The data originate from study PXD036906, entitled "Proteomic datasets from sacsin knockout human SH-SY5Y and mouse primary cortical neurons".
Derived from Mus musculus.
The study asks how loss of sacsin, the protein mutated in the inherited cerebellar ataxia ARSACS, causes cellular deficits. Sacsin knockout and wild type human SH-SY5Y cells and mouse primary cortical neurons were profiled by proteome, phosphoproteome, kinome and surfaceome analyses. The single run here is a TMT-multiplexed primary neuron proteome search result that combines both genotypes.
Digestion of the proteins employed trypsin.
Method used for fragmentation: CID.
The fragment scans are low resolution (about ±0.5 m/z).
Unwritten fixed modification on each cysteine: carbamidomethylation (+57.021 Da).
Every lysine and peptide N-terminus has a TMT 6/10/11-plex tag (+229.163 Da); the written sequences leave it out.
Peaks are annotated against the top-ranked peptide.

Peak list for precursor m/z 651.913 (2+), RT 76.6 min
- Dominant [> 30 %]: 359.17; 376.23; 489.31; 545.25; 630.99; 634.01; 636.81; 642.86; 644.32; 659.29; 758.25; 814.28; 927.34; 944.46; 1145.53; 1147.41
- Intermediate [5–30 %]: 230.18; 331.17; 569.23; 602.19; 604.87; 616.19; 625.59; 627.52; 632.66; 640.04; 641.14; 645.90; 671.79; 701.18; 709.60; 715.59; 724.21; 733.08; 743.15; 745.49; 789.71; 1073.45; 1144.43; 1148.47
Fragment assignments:
mz,ion
376.23,y1
489.31,y2
602.19,y3
659.29,y4
758.25,y5
944.46,y6
359.17,b1
545.25,b2
644.32,b3
701.18,b4
814.28,b5
927.34,b6
331.17,a1
616.19,a3
642.86,p-H2O++
Peptide: EWVGLLK
ID confidence: 0.99
PTMs: only the fixed ones
Formula: C57[13C]8H105N11[15N]2O14
Matched intensity: 59%
Bonds covered: 6 of 6
From protein: Extracellular sulfatase Sulf-2 (Sulf2, Q8CFG0)